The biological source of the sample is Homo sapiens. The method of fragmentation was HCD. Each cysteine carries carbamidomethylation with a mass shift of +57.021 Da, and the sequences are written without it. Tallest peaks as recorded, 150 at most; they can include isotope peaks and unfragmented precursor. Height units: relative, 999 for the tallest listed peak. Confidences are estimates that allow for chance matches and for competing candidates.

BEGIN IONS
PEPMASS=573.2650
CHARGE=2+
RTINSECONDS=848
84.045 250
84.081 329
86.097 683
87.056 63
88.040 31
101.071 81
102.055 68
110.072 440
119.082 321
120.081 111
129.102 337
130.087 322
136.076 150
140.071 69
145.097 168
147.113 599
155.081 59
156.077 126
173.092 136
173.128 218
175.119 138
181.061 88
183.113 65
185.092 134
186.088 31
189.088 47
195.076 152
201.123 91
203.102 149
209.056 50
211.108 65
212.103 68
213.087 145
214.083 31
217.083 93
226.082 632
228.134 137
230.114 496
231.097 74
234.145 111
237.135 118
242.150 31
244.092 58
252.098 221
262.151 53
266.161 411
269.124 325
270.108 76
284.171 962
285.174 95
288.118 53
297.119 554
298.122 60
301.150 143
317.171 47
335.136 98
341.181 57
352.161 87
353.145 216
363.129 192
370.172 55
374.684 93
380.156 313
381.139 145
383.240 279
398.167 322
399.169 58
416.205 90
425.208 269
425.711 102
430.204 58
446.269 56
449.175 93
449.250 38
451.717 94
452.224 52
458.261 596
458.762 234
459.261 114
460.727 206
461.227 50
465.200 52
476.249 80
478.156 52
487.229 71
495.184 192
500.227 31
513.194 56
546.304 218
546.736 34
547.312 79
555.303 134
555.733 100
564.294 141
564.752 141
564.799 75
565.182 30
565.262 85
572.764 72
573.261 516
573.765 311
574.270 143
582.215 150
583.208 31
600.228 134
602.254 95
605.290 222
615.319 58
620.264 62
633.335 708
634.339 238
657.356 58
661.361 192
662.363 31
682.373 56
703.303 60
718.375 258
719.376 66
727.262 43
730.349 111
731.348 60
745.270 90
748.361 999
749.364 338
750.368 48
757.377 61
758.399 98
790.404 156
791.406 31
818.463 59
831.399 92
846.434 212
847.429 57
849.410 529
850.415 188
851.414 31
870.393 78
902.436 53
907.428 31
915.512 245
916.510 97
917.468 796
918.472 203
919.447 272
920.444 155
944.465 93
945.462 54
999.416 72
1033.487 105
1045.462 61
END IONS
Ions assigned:
- y1 +K, 147.113
- y2 +H, 284.171
- y3 +V, 383.240
- y4 +Y, 546.304
- y5 +S, 633.335
- y5^2+, 317.171
- y6 +D, 748.361
- y6^2+, 374.684
- y7 +T, 849.410
- y7^2+, 425.208
- y8^2+ +A, 460.727
- b2 +[Gln->pyro-Glu]-QN, 226.082
- b3 +A, 297.119
- b4 +T, 398.167
- b5 +D, 513.194
- b6 +S, 600.228
- b9 +YVH, 999.416
- y1-H2O, 129.102
- y1-NH3, 130.087
- y2-H2O, 266.161
- y5-H2O, 615.319
- y6-H2O, 730.349
- y7-H2O, 831.399
- y7-H2O^2+, 416.205
- y8-H2O, 902.436
- y8-H2O^2+, 451.717
- b2-NH3, 209.056
- b4-H2O, 380.156
- b4-NH3, 381.139
- b5-H2O, 495.184
- b6-H2O, 582.215
- a1, 84.045
- a3, 269.124
- a4, 370.172
- prec-NH3^2+, 564.752
- prec^2+, 573.261
- int(AT-CO), 145.097
- int(AT-H2O), 155.081
- int(AT), 173.092
- int(NA), 186.088
- int(TD-CO), 189.088
- int(TD), 217.083
- int(VH), 237.135
- int(ATD-H2O), 270.108
- int(ATD), 288.118
- int(DSYV), 465.200
- int(SYVH), 487.229
- immonium K-NH3, 84.081
- immonium N, 87.056
- immonium D, 88.040
- immonium Q, 101.071
- immonium H, 110.072
- immonium Y, 136.076
- y2 13C, 285.174
- b3 13C, 298.122
- b4 13C, 399.169
- y7^2+ 13C, 425.711
- y8^2+ 13C, 461.227
- y4 13C, 547.312
- prec^2+ 13C, 573.765
- prec^2+ 13C2, 574.270
- y5 13C, 634.339
- y6-H2O 13C, 731.348
- y6 13C, 749.364
- y6 13C2, 750.368
- y7 13C, 850.415
- y7 13C2, 851.414
Proposed sequence: [Gln->pyro-Glu]-QNATDSYVHK - near certain, 99%
Modifications: cyclisation to pyroglutamate on the N-terminus
Monoisotopic mass: 1144.5149 Da
Mass error: +0.5 ppm
Share of listed intensity explained: 57%
Bonds covered: 8 of 9
Species: Homo sapiens
Precursor neutral mass: 1144.515 Da
Residues the ladder does not order: Q1-N2